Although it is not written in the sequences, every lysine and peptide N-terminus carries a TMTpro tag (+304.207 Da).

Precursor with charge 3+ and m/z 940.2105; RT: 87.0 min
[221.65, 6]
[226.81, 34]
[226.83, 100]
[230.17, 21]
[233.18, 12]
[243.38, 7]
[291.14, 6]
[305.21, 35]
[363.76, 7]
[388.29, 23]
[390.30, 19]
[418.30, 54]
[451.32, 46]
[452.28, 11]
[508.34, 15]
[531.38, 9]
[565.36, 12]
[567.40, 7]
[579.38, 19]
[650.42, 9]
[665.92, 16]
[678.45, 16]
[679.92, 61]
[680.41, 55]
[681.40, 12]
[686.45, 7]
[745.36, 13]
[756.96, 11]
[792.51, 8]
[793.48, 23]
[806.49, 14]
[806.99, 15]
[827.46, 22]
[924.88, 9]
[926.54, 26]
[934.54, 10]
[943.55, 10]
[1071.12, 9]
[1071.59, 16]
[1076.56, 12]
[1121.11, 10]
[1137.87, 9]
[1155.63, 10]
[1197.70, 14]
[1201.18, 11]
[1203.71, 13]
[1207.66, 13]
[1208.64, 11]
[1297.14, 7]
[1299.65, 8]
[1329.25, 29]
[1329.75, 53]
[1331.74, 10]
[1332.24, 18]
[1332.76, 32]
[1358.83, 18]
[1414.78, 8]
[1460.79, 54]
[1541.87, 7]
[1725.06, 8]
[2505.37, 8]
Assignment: IFDFVKPGVIT[Formyl]GDDVQK, 85%
Theoretical neutral mass: 2817.6098 Da; Error: -0.1 ppm; Cleavages seen: 12 of 16; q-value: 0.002; Order taken from the database: D3-F4, P7-G8, T11-D13
Fragment ions:
ion	m/z
y1 +K	451.32
y2 +Q	579.38
y3 +V	678.45
y4 +D	793.48
y8	1207.66
y11 +PGV	1460.79
y16(2+)	1201.18
b1 +I	418.30
b2 +F	565.36
b4 +DF	827.46
b5 +V	926.54
b6 +K	1358.83
b6(2+)	679.92
b8(2+) +PG	756.96
b9(2+) +V	806.49
b10 +I	1725.06
y7-18	1076.56
a1	390.30
parent-17(3+)	934.54
int(VKPG)	686.45
tag ion	305.21
b9(2+) 13C	806.99

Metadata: The proteins underwent trypsin digestion. MS used: Orbitrap Fusion Lumos.